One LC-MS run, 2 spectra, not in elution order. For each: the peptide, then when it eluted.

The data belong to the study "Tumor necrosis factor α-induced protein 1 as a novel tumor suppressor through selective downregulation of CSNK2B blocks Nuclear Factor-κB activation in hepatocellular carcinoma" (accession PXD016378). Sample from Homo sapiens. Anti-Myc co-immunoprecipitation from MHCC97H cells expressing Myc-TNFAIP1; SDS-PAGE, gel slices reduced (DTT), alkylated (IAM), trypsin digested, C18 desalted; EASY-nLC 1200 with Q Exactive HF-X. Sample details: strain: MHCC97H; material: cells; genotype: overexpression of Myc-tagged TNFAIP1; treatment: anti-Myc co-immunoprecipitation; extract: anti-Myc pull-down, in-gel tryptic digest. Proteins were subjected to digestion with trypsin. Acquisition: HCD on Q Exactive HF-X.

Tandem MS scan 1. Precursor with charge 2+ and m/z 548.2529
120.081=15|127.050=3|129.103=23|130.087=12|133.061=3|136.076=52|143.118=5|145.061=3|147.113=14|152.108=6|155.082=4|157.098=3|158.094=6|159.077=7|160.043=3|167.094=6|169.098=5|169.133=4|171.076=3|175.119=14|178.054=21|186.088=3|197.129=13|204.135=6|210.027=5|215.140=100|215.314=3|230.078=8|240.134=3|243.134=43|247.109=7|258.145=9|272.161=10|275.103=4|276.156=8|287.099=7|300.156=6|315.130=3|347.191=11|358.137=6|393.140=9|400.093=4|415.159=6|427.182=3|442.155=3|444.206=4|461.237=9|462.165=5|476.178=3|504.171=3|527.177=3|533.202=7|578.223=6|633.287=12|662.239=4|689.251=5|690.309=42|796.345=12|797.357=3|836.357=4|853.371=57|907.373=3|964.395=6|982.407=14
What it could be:
1. LEYGD[+57.0215]NAEK (90%)
Annotation:
y1-H2O: 129.10
y1-NH3: 130.09
imm Y: 136.08
y1: 147.11
NA-CO internal: 158.09
NA internal: 186.09
a2: 215.14
GD[+57.0215] internal: 230.08
b2: 243.13
y2-H2O: 258.15
y2: 276.16
D[+57.0215]N internal: 287.10
NAE internal: 315.13
y3: 347.19
D[+57.0215]NA internal: 358.14
YGD[+57.0215] internal: 393.14
GD[+57.0215]NA internal: 415.16
y7 2+: 427.18
y4-NH3: 444.21
y4: 461.24
y5: 633.29
y6: 690.31
y7-NH3: 836.36
y7: 853.37
y8-H2O: 964.40
y8: 982.41
Retention time: 10.9 min

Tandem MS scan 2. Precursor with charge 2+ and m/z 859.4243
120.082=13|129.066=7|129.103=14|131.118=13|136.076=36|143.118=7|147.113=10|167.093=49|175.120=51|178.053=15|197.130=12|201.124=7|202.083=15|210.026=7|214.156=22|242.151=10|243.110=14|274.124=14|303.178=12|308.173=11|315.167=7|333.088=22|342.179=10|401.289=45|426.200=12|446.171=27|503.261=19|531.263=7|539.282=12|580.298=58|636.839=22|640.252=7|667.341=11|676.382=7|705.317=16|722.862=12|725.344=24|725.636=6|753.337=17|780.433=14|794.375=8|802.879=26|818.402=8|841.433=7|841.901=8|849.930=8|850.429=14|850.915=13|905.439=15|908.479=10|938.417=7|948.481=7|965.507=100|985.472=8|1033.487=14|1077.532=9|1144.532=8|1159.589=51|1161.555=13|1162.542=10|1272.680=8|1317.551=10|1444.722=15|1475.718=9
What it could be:
1. IC[+57.0215]GDIH[+57.0215]GQYTDLLR (90%)
Annotation:
imm Y: 136.08
y1: 175.12
b2: 274.12
IH[+57.0215] internal: 308.17
C[+57.0215]GD internal: 333.09
y3: 401.29
b4: 446.17
y9 2+: 580.30
y10 2+: 636.84
y12 2+: 722.86
a6: 725.34
b6: 753.34
y6: 780.43
y13 2+: 802.88
parent-NH3 2+: 850.92
y7: 908.48
b8: 938.42
y8-NH3: 948.48
y8: 965.51
y9: 1159.59
y10: 1272.68
b11: 1317.55
y12: 1444.72
Retention time: 21.1 min